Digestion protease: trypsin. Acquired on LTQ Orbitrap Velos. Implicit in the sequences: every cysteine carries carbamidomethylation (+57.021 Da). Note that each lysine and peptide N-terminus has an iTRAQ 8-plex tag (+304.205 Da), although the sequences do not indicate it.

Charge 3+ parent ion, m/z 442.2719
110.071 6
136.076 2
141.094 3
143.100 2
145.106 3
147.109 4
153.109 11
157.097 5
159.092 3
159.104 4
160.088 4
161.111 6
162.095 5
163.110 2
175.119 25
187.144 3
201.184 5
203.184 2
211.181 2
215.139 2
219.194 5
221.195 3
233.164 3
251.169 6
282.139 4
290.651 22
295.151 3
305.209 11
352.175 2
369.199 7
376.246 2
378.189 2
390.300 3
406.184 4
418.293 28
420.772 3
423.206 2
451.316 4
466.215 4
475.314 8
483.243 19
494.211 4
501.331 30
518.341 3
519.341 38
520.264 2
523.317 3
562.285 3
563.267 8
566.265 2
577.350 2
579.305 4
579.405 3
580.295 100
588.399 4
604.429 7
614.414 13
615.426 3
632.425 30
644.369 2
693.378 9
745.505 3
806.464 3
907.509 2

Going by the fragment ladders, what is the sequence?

The precursor at m/z 442.2719 with charge 3+ has a neutral mass of 1323.794 Da.

y series, read from the C-terminus, beginning at water plus a proton (19.018):
y1 175.119: +156.101 = R
y3 369.199: +194.080 = perhaps G + H (order unknown)
y4 483.243: +114.044 = N
y5 580.295: +97.052 = P
y6 693.378: +113.083 = L/I
y7 806.464: +113.086 = L/I
y8 907.509: +101.045 = T
Gap from the last y ion to MH+: 417.29 = L/I with the terminal +304.21

b ladder from the N-terminus, baseline proton = 1.007:
b1 418.293: +417.286 = L/I with the terminal +304.21
b2 519.341: +101.048 = T
b3 632.425: +113.084 = L/I
b4 745.505: +113.080 = L/I

So far the sequence reads LTLLPN[194.080 Da]R, with masses in place of the unread parts. I and L are not distinguished.

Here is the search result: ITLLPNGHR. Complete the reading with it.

194.080 Da is GH, whose residues add up to 194.080.
Whole peptide: calculated 1323.793 Da, measured 1323.794.

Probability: 99%
Fragment annotation:
110.071 imm(H)
175.119 y1
187.144 internal-TL-CO
215.139 internal-TL
282.139 y5-NH3^2
290.651 y5^2
295.151 y2-NH3
352.175 y3-NH3
369.199 y3
390.300 a1
406.184 internal-PNGH
418.293 b1
466.215 y4-NH3
483.243 y4
501.331 b2-H2O
519.341 b2
563.267 y5-NH3
580.295 y5
604.429 a3
614.414 b3-H2O
632.425 b3
693.378 y6
745.505 b4
806.464 y7
907.509 y8